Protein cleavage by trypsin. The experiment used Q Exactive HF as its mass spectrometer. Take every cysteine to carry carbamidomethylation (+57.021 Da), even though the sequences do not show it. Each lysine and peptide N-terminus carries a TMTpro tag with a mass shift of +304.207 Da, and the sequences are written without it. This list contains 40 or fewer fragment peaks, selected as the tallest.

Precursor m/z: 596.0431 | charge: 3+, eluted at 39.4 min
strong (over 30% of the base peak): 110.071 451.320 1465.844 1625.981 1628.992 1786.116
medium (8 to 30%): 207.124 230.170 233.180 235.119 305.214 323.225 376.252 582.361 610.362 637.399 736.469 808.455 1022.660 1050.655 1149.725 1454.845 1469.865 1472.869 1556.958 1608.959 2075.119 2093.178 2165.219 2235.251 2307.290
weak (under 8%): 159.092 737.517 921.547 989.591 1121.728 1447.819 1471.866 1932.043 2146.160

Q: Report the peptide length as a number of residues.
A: 7 residues in total.

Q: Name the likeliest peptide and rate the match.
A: KQGQVWK
How sure: secure

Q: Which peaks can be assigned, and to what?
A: 1786.116 (p), 451.320 (y1), 637.399 (y2), 1050.655 (b4), 305.214 (intact tag), 1149.725 (b5), 736.469 (y3), 1022.660 (a4), 737.517 (b1), 921.547 (y5), 159.092 (immonium W), 1121.728 (a5)